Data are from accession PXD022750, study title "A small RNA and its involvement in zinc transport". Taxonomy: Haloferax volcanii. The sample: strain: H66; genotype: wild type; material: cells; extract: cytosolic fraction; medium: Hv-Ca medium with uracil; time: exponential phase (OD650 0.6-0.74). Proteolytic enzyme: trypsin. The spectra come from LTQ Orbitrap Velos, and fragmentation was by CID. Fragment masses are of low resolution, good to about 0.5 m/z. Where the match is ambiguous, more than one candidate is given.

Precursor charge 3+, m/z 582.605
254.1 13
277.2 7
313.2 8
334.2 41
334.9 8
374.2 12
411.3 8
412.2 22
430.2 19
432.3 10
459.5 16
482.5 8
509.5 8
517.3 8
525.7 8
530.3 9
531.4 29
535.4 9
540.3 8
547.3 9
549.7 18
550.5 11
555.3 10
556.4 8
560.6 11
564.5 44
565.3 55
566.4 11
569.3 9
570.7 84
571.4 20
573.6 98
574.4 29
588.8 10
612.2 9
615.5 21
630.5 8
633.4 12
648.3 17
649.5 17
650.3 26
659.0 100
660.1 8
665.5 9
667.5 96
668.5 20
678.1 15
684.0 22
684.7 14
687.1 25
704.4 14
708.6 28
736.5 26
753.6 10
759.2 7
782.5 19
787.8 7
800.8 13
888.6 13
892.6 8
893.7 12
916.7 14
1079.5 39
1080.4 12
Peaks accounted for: 313.2 is b4-H2O, 334.2 is y6²⁺, 374.2 is y3, 430.2 is b5, 517.3 is b6, 531.4 is b11-H2O²⁺, 540.3 is b11²⁺, 588.8 is b12²⁺, 615.5 is y11²⁺, 630.5 is b7-H2O, 648.3 is b7, 659.0 is y12²⁺, 667.5 is y6, 668.5 is y6 13C, 678.1 is b14-H2O²⁺, 687.1 is b14²⁺, 708.6 is y13²⁺, 736.5 is b15²⁺, 759.2 is y14²⁺, 782.5 is y7, 787.8 is y15²⁺, 1079.5 is b11, 1080.4 is b11 13C
Top candidate: DGGTVSMSNDDPPVVQK
Confidence in the match: firm
Modified residues: none
Molecular formula: C71H116N20O29S
Backbone bonds with an ion: 11 of 16
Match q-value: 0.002
Order taken from the database: D1-G2, S8-D10, P13-V14, Q16-K17